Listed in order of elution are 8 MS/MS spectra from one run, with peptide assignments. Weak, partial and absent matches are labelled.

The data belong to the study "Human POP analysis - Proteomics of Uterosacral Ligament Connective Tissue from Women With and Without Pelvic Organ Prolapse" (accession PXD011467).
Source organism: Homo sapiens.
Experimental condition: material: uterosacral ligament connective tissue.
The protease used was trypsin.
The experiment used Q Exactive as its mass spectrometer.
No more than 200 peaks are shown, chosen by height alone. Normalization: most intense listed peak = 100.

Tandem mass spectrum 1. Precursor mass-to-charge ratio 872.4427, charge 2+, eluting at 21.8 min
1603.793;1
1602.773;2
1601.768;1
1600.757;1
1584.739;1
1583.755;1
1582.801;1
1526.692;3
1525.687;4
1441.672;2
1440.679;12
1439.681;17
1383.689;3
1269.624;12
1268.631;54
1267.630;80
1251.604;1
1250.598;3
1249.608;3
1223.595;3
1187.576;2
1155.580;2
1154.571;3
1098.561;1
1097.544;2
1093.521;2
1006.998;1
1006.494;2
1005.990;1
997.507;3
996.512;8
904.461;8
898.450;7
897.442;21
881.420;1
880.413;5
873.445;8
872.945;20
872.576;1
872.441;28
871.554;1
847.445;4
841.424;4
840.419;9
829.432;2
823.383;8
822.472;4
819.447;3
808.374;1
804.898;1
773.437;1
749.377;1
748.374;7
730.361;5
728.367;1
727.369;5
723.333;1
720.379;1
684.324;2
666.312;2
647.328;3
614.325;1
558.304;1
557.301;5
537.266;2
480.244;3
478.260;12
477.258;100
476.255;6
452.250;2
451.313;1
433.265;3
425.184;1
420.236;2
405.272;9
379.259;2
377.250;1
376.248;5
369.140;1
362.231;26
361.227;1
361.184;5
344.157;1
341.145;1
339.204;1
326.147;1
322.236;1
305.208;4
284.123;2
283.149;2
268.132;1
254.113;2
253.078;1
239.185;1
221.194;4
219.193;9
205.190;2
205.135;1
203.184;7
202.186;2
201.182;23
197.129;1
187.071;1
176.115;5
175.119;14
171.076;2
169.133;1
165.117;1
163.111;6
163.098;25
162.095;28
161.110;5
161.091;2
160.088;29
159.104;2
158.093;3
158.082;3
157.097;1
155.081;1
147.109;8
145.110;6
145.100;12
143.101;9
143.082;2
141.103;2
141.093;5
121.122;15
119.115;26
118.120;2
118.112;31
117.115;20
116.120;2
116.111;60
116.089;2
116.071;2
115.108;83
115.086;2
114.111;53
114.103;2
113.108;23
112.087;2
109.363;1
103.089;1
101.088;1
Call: (itraq8)-GDP(ox)GTVGP(ox)P(ox)GPVGER (0.90)
Explained peaks:
mz,ion
112.087,immonium R-17
113.108,tag reporter
114.103,tag reporter
114.111,tag reporter
115.108,tag reporter
116.111,tag reporter
116.120,tag reporter
117.115,tag reporter
118.112,tag reporter
118.120,tag reporter
119.115,tag reporter
121.122,tag reporter
143.082,internal P(ox)G-28
155.081,internal GP
157.097,internal VG
158.093,y1-17
169.133,internal PV-28
171.076,internal P(ox)G
175.119,y1
187.071,internal GE
197.129,internal PV
284.123,internal GP(ox)P(ox)
341.145,internal GP(ox)P(ox)G
344.157,y3-17
361.184,y3
362.231,b1
477.258,b2
478.260,b2+i
480.244,internal P(ox)P(ox)GPV
537.266,internal P(ox)P(ox)GPVG
557.301,y5
558.304,y5+i
614.325,y6
647.328,b4
720.379,a5
727.369,y7
728.367,y7+i
730.361,b5-18
748.374,b5
749.377,b5+i
819.447,a6
823.383,y8-17
829.432,b6-18
840.419,y8
841.424,y8+i
847.445,b6
872.441,prec^2
872.945,prec^2+i
873.445,prec^2+2i
880.413,y9-17
881.420,y9-17+i
897.442,y9
898.450,y9+i
904.461,b7
996.512,y10
997.507,y10+i
1097.544,y11
1154.571,y12
1155.580,y12+i
1187.576,b10
1249.608,y13-18
1250.598,y13-17
1251.604,y13-17+i
1267.630,y13
1268.631,y13+i
1269.624,y13+2i
1383.689,b12

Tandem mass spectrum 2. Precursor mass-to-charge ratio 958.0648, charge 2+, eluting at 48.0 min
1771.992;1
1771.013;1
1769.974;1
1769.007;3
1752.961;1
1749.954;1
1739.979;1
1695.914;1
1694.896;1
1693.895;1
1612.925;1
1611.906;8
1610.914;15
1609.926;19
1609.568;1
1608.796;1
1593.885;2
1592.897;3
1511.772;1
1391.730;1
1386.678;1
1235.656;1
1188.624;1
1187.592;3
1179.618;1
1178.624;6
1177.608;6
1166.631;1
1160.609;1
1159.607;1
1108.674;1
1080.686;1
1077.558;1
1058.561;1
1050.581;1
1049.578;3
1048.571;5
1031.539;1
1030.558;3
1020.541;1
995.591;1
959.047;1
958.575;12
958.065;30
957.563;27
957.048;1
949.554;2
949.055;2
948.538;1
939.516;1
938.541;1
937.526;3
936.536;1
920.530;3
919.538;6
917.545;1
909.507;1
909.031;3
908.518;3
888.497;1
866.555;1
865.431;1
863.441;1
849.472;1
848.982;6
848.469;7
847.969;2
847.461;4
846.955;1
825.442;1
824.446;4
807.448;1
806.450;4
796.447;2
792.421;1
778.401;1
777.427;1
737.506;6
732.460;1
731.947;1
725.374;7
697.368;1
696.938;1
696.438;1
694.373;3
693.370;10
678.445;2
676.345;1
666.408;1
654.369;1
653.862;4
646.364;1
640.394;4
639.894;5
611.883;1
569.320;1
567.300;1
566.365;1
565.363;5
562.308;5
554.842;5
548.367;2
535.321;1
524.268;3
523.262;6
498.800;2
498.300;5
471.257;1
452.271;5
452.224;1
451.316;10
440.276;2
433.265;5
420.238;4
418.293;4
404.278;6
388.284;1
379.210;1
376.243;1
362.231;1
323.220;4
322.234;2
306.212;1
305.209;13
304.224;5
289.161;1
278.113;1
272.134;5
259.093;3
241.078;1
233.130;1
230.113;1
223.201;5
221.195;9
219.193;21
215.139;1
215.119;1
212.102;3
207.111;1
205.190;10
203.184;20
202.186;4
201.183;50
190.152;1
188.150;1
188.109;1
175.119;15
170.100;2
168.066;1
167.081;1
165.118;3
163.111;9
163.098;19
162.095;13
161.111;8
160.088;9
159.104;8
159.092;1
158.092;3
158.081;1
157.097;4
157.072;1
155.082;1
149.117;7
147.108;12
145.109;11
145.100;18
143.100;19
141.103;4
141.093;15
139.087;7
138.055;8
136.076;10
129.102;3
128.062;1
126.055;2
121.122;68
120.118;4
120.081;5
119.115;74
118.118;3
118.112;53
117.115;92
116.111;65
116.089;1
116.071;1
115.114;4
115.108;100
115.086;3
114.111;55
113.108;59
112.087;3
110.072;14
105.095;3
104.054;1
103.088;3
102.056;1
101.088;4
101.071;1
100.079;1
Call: (itraq8)-K(itraq8)EELIGIAYNR via the M+1 peak (0.99)
Explained peaks:
mz,ion
102.056,immonium E
112.087,immonium R-17
113.108,tag reporter
114.111,tag reporter
115.108,tag reporter
115.114,tag reporter
116.111,tag reporter
117.115,tag reporter
118.112,tag reporter
118.118,tag reporter
119.115,tag reporter
120.118,tag reporter
121.122,tag reporter
136.076,immonium Y
158.092,y1-17
175.119,y1
272.134,y2-17
289.161,y2
452.224,y3
523.262,y4
524.268,y4+i
639.894,b6^2
640.394,b6^2+i
676.345,y6-17
693.370,y6
694.373,y6+i
696.438,b7^2
696.938,b7^2+i
731.947,b8^2
737.506,b1
806.450,y7
807.448,y7+i
866.555,b2
919.538,y8
949.055,prec-17^2
949.554,prec-17^2+i
957.563,prec^2
958.065,prec^2+i
958.575,prec^2+2i
995.591,b3
1030.558,y9-18
1031.539,y9-17
1048.571,y9
1049.578,y9+i
1050.581,y9+2i
1080.686,a4
1108.674,b4
1159.607,y10-18
1160.609,y10-17
1177.608,y10
1739.979,b10

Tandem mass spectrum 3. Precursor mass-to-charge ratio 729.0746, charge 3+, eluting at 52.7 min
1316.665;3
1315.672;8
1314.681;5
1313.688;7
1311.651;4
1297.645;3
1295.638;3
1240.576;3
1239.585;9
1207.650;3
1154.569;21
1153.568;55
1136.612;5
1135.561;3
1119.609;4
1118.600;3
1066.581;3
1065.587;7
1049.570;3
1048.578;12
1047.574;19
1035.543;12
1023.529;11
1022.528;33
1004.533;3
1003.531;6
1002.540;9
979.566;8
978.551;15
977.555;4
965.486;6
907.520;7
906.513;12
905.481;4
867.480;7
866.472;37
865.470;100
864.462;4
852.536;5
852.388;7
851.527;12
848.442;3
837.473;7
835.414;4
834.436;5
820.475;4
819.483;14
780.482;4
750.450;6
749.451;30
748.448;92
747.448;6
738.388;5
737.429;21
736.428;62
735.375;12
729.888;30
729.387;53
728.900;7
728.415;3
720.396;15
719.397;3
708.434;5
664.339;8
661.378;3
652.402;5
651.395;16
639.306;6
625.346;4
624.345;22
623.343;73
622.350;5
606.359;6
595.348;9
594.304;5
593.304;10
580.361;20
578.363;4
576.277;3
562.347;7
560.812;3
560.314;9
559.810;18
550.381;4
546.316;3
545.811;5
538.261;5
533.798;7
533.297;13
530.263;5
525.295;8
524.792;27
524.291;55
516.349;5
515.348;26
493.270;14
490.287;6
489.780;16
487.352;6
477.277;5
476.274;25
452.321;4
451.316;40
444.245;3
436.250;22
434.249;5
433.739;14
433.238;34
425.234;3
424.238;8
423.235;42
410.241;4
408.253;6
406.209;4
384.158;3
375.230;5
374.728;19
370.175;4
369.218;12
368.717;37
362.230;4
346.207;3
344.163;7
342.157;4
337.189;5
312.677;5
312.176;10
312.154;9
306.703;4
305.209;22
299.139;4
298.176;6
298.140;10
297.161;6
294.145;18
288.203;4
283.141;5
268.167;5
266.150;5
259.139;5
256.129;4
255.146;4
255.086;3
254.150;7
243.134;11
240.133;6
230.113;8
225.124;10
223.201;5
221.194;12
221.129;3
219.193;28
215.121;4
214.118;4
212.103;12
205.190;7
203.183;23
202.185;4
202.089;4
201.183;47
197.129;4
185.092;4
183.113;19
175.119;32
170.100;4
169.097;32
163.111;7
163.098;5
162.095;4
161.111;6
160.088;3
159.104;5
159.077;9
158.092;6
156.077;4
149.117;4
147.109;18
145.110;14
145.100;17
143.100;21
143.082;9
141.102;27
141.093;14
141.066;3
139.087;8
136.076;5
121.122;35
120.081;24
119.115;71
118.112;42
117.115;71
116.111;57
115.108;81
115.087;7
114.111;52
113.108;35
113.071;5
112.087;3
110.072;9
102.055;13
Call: (itraq8)-GNFLELSAAASAPAEK(itraq8) via the M+1 peak (0.99)
Explained peaks:
mz,ion
102.055,immonium E
113.108,tag reporter
114.111,tag reporter
115.108,tag reporter
116.111,tag reporter
117.115,tag reporter
118.112,tag reporter
119.115,tag reporter
121.122,tag reporter
212.103,internal SAA-18
214.118,internal AAA
230.113,internal SAA
240.133,internal APA
256.129,internal SAP
298.140,internal PAE
305.209,cleaved tag
362.230,b1
374.728,y4^2
375.230,y4^2+i
451.316,y1
452.321,y1+i
476.274,b2
477.277,b2+i
562.347,y2-18
580.361,y2
595.348,a3
623.343,b3
624.345,b3+i
625.346,b3+2i
651.395,y3
652.402,y3+i
708.434,a4
719.397,b4-17
720.396,b4-17+i
736.428,b4
737.429,b4+i
748.448,y4
749.451,y4+i
750.450,y4+2i
819.483,y5
837.473,a5
848.442,b5-17
865.470,b5
866.472,b5+i
867.480,b5+2i
906.513,y6
907.520,y6+i
977.555,y7
978.551,b6
1047.574,b7-18
1048.578,b7-18+i
1065.587,b7
1066.581,b7+i
1118.600,b8-18
1119.609,b8-18+i
1136.612,b8
1207.650,b9

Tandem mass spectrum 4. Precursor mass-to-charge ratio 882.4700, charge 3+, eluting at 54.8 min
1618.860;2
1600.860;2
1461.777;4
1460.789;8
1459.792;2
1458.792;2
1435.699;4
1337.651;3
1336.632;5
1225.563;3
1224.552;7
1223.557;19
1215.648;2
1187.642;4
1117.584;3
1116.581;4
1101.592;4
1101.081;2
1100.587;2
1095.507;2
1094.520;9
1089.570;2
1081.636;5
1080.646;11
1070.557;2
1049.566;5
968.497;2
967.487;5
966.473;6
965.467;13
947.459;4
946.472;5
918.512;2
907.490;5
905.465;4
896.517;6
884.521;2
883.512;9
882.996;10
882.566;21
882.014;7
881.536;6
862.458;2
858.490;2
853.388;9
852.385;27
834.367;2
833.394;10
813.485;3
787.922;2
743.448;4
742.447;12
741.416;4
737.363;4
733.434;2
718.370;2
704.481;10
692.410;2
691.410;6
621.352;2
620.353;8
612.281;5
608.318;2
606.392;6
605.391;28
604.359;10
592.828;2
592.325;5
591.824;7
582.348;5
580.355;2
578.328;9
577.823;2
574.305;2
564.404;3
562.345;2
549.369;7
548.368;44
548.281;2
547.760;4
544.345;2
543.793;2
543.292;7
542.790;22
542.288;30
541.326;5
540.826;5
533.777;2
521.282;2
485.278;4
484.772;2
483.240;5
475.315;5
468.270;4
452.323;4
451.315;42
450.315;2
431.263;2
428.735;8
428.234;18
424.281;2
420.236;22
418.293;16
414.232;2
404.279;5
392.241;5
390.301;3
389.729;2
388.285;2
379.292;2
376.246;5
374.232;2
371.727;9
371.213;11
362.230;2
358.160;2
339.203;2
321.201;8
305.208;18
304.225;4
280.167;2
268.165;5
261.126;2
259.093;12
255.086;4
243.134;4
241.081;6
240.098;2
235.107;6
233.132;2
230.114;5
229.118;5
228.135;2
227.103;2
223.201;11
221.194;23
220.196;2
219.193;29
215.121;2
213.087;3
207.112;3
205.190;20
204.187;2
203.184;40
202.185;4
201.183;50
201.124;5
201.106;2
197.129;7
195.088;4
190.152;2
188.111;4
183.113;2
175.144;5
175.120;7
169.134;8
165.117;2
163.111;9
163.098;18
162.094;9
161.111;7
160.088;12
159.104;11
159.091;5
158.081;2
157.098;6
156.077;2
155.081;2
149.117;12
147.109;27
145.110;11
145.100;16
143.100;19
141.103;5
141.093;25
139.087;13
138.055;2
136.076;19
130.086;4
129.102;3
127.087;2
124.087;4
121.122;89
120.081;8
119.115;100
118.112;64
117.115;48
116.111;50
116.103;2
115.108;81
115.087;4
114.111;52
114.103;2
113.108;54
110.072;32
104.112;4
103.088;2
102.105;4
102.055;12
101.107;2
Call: (itraq8)-DTSEDIEELVEPVAAHGPK(itraq8) via the M+1 peak (0.99)
Explained peaks:
mz,ion
102.055,immonium E
110.072,immonium H
113.108,tag reporter
114.103,tag reporter
114.111,tag reporter
115.108,tag reporter
116.103,tag reporter
116.111,tag reporter
117.115,tag reporter
118.112,tag reporter
119.115,tag reporter
121.122,tag reporter
268.165,internal PVA
305.208,cleaved tag
339.203,internal PVAA
358.160,internal EDI
371.727,y4^2
392.241,a1
420.236,b1
451.315,y1
452.323,y1+i
521.282,b2
540.826,y8^2
541.326,y8^2+i
548.368,y2
549.369,y2+i
605.391,y3
606.392,y3+i
608.318,b3
737.363,b4
742.447,y4
743.448,y4+i
813.485,y5
834.367,b5-18
852.385,b5
853.388,b5+i
947.459,b6-18
965.467,b6
966.473,b6+i
1080.646,y8
1094.520,b7
1223.557,b8
1224.552,b8+i
1225.563,b8+2i
1336.632,b9
1435.699,b10

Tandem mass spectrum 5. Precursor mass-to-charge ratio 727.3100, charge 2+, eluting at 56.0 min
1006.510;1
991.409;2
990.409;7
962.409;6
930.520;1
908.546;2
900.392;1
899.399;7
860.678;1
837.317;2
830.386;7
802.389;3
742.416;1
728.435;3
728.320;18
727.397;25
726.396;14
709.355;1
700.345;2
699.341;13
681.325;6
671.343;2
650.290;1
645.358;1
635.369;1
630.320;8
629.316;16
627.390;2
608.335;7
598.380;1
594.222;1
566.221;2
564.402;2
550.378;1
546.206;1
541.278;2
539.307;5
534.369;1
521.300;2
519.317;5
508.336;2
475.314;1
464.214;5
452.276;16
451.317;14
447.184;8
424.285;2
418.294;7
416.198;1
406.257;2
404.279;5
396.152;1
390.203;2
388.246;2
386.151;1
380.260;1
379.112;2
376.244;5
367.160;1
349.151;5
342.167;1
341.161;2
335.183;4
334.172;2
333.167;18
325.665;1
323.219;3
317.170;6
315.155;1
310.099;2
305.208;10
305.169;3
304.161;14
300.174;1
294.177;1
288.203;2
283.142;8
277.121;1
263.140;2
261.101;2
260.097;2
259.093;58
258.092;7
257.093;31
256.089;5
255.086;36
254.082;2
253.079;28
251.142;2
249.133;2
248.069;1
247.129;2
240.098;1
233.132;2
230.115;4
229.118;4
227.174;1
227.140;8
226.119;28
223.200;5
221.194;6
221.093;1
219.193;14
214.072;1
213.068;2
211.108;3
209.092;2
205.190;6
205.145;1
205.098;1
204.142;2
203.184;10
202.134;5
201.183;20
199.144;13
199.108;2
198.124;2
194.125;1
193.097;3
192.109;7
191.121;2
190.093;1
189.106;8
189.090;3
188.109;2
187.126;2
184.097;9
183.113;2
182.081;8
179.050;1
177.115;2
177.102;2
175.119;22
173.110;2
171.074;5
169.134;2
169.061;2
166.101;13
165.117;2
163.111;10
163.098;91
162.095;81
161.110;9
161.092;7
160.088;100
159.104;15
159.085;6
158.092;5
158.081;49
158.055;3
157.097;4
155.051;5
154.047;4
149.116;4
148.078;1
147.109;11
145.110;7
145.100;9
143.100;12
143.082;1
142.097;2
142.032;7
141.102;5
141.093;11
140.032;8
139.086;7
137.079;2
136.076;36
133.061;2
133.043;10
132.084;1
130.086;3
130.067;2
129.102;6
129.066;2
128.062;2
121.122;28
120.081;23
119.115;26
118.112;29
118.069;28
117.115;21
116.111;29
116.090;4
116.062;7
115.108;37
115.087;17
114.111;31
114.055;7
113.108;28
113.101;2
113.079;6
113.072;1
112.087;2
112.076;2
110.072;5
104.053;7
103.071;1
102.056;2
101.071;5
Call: (itraq8)-FSC(cam)MC(cam)PQGY (0.70)
Explained peaks:
mz,ion
101.071,immonium Q
104.053,immonium M
113.108,tag reporter
114.111,tag reporter
115.108,tag reporter
116.111,tag reporter
117.115,tag reporter
118.112,tag reporter
119.115,tag reporter
121.122,tag reporter
133.043,immonium C(cam)
136.076,immonium Y
137.079,immonium Y+i
182.081,y1
221.093,y2-18
349.151,y3-18
367.160,y3
424.285,a1
447.184,y4-17
452.276,b1
464.214,y4
521.300,b2-18
539.307,b2
671.343,a3
681.325,b3-18
699.341,b3
700.345,b3+i
802.389,a4
830.386,b4
990.409,b5
991.409,b5+i

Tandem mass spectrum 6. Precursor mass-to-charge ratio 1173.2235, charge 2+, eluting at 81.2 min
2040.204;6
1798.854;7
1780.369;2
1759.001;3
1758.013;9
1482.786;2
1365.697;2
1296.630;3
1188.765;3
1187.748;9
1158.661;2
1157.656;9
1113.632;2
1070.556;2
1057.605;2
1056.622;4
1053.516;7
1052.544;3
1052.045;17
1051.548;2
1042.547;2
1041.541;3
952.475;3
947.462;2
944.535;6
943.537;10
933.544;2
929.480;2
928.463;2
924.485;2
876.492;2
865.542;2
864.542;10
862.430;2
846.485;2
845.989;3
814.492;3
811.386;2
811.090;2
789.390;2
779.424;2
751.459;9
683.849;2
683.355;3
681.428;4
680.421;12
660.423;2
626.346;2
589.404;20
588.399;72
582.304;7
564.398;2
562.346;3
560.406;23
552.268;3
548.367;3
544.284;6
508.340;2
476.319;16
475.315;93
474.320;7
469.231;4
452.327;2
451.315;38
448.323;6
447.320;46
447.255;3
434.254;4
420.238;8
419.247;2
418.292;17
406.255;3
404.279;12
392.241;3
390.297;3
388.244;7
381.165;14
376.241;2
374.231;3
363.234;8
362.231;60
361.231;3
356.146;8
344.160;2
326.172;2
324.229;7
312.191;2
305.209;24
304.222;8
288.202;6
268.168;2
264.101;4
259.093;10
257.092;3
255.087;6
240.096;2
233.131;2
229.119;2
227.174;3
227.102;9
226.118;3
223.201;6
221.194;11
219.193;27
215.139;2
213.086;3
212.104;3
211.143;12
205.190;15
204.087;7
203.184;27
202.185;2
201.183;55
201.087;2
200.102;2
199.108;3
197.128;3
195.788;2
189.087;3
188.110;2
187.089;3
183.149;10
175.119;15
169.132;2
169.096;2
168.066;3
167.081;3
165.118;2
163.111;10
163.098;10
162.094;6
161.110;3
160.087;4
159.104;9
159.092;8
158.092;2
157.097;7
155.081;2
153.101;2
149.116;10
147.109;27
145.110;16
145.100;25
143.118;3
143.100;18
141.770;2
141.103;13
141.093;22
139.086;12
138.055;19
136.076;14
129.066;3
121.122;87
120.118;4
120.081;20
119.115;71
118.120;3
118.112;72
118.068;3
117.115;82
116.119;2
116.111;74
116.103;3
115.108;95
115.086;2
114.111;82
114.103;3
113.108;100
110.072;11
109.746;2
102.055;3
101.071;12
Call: (itraq8)-GLLPEELTPLILATQK(itraq8) via the M+1 peak (0.99)
Explained peaks:
mz,ion
101.071,immonium Q
102.055,immonium E
113.108,tag reporter
114.103,tag reporter
114.111,tag reporter
115.108,tag reporter
116.103,tag reporter
116.111,tag reporter
116.119,tag reporter
117.115,tag reporter
118.112,tag reporter
118.120,tag reporter
119.115,tag reporter
120.118,tag reporter
121.122,tag reporter
305.209,cleaved tag
312.191,internal LTP
324.229,internal LLP
356.146,internal PEE
362.231,b1
363.234,b1+i
447.320,a2
448.323,a2+i
451.315,y1
475.315,b2
476.319,b2+i
560.406,a3
562.346,y2-17
588.399,b3
589.404,b3+i
680.421,y3
681.428,y3+i
751.459,y4
814.492,b5
864.542,y5
865.542,y5+i
943.537,b6
944.535,b6+i
1056.622,b7
1157.656,b8
1158.661,b8+i
1187.748,y8

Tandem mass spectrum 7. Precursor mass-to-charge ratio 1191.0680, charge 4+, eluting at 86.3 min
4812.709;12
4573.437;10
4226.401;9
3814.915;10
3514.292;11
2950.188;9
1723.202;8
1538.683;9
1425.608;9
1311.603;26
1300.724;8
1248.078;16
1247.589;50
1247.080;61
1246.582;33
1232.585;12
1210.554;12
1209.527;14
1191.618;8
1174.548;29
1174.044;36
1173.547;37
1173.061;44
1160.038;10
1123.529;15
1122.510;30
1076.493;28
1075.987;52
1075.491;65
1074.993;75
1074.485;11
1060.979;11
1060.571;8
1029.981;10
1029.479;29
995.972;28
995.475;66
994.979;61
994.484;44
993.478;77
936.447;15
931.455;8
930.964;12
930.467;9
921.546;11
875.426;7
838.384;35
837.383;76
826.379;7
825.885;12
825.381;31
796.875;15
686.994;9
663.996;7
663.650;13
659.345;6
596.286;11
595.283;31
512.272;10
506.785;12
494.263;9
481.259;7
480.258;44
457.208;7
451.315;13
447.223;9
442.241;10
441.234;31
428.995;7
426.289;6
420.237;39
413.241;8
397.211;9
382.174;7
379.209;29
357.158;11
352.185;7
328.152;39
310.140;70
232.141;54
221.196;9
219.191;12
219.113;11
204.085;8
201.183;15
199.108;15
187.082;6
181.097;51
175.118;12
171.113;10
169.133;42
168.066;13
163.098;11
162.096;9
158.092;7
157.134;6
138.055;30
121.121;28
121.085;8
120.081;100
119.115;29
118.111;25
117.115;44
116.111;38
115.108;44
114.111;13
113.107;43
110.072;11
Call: (itraq8)-DK(itraq8)C(cam)PC(cam)C(cam)YGPLEC(cam)PVFPTELAFALDTSEGVNQDTFGR via the M+2 peak (0.99)
Explained peaks:
mz,ion
113.107,tag reporter
114.111,tag reporter
115.108,tag reporter
116.111,tag reporter
117.115,tag reporter
118.111,tag reporter
119.115,tag reporter
121.121,tag reporter
158.092,y1-17
171.113,internal PT-28
175.118,y1
181.097,internal PT-18
199.108,internal PT
219.113,internal AF
232.141,y2
310.140,internal PTE-18
328.152,internal PTE
357.158,internal C(cam)PV
379.209,y3
420.237,b1
441.234,internal PTEL
442.241,internal PTEL+i
447.223,internal FALD
480.258,y4
481.259,y4+i
506.785,b3^2
512.272,internal PTELA
595.283,y5
596.286,y5+i
796.875,b7^2
825.381,b8^2
825.885,b8^2+i
837.383,y7
838.384,y7+i
930.467,b10^2
930.964,b10^2+i
936.447,y8
993.478,y9
994.484,y9+i
994.979,b11^2
995.475,b11^2+i
995.972,b11^2+2i
1074.993,b12^2
1075.491,b12^2+i
1075.987,b12^2+2i
1076.493,b12^2+3i
1122.510,y10
1123.529,b13^2
1173.061,b14^2
1209.527,y11
1246.582,b15^2
1247.080,b15^2+i
1247.589,b15^2+2i
1425.608,y13
1538.683,y14

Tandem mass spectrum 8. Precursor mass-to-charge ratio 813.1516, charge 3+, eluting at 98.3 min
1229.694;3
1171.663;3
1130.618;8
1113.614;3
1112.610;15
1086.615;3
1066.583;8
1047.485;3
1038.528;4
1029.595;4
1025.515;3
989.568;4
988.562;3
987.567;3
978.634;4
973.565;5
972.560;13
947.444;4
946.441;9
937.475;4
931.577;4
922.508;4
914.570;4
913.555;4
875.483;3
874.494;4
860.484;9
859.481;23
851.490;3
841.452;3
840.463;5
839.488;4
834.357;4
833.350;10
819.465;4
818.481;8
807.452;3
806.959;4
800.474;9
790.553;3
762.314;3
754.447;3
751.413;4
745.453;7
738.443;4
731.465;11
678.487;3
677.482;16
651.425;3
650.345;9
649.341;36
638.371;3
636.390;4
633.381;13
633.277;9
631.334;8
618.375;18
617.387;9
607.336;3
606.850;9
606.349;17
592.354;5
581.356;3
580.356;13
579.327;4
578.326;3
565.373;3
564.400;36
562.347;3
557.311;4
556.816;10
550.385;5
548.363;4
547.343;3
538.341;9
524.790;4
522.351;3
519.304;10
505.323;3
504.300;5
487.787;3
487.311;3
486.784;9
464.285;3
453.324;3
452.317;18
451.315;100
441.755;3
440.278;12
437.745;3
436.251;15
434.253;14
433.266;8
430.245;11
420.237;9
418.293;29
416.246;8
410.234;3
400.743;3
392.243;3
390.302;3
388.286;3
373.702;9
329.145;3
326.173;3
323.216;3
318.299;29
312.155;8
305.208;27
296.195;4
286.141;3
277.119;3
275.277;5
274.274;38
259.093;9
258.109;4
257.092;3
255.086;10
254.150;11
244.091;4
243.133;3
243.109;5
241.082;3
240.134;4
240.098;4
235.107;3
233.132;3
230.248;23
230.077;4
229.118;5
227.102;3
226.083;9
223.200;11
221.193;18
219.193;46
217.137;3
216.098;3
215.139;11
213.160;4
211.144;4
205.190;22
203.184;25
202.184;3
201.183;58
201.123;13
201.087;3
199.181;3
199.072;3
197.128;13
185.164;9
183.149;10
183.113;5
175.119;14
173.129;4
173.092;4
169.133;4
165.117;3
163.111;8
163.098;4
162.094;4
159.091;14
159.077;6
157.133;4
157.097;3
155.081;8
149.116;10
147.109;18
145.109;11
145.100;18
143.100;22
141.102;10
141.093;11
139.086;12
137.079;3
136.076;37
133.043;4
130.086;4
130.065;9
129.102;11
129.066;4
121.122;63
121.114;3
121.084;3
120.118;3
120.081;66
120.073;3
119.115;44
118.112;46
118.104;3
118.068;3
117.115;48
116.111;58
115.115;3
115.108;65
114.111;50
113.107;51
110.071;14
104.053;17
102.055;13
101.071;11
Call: (itraq8)-ESQPLLGTVIDGMLLLK(itraq8) via the M+2 peak (0.99)
Explained peaks:
mz,ion
101.071,immonium Q
102.055,immonium E
104.053,immonium M
113.107,tag reporter
114.111,tag reporter
115.108,tag reporter
115.115,tag reporter
116.111,tag reporter
117.115,tag reporter
118.104,tag reporter
118.112,tag reporter
119.115,tag reporter
120.118,tag reporter
121.114,tag reporter
121.122,tag reporter
305.208,cleaved tag
434.253,b1
451.315,y1
452.317,y1+i
453.324,y1+2i
564.400,y2
631.334,b3-18
649.341,b3
650.345,b3+i
677.482,y3
678.487,y3+i
859.481,b5
860.484,b5+i
972.560,b6
973.565,b6+i
978.634,y6
1112.610,b8-18
1113.614,b8-18+i
1130.618,b8
1229.694,b9